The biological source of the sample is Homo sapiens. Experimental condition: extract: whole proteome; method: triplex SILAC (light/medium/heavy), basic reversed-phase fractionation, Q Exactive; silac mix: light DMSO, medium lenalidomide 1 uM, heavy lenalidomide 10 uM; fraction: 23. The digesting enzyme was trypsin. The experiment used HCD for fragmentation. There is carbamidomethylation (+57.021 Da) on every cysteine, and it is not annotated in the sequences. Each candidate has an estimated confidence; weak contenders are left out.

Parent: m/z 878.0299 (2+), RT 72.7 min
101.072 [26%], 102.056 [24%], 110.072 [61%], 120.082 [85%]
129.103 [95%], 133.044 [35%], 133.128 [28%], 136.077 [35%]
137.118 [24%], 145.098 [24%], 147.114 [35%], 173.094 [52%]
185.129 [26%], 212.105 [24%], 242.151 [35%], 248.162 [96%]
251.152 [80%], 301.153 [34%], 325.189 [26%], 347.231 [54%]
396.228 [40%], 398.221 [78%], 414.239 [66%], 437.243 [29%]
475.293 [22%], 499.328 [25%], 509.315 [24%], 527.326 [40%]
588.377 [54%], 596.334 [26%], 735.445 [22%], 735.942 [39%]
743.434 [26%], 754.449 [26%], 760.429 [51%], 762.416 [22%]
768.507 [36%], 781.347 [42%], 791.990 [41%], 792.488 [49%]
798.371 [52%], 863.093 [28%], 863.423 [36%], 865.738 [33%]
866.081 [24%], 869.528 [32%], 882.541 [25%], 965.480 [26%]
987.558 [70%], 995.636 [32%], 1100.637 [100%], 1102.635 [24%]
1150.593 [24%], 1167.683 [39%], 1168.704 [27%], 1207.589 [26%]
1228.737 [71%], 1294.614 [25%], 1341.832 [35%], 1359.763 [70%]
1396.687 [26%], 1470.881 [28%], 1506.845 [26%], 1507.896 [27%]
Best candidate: TAIGALKLNIGDLQVTK (99%)
Modified residues: none; Calculated mass: 1754.0302 Da; Backbone bonds with an ion: 13 of 16; Protein: 26S proteasome non-ATPase regulatory subunit 13 (PSMD13, Q9UNM6); Protein's organism: Homo sapiens; Neutral mass: 1754.045 Da
Fragment matches: 101.072 is Imm-Q, 129.103 is y1-H2O, 145.098 is a2, 147.114 is y1, 173.094 is b2, 185.129 is internal AI, 242.151 is internal LQ, 248.162 is y2, 325.189 is b4-H2O, 347.231 is y3, 396.228 is b5-H2O, 414.239 is b5, 475.293 is y4, 499.328 is a6, 509.315 is b6-H2O, 527.326 is b6, 588.377 is y5, 735.445 is y14^2, 735.942 is y14^2+i, 754.449 is b15^2, 760.429 is y7, 768.507 is b8, 791.990 is y15^2, 792.488 is y15^2+i, 869.528 is prec-NH3^2, 882.541 is b9, 987.558 is y9, 995.636 is b10, 1100.637 is y10, 1167.683 is b12, 1228.737 is y11, 1341.832 is y12, 1507.896 is b15